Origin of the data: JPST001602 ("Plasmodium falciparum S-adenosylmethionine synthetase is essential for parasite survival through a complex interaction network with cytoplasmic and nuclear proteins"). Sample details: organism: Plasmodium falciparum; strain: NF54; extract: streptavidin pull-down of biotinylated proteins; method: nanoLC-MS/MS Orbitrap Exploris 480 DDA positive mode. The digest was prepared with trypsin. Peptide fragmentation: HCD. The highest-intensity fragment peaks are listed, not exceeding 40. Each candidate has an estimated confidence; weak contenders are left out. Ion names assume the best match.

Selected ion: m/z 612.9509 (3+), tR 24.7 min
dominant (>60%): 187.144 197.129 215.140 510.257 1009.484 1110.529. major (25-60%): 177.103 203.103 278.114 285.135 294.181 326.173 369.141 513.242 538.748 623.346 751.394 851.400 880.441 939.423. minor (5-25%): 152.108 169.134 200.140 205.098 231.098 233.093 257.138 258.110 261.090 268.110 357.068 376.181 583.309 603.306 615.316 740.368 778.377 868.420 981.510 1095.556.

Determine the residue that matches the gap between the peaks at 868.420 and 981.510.
With a residue mass of 113.084, leucine or isoleucine (L/I) matches the gap of 113.090.

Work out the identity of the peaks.
376.181: y3; 513.242: y4; 740.368: y6; 868.420: y7; 981.510: y8; 1095.556: y9; 205.098: b2; 851.400: y7-NH3; 177.103: a2

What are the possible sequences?
FGNMEYNIQNIHNDK (prob. 99%)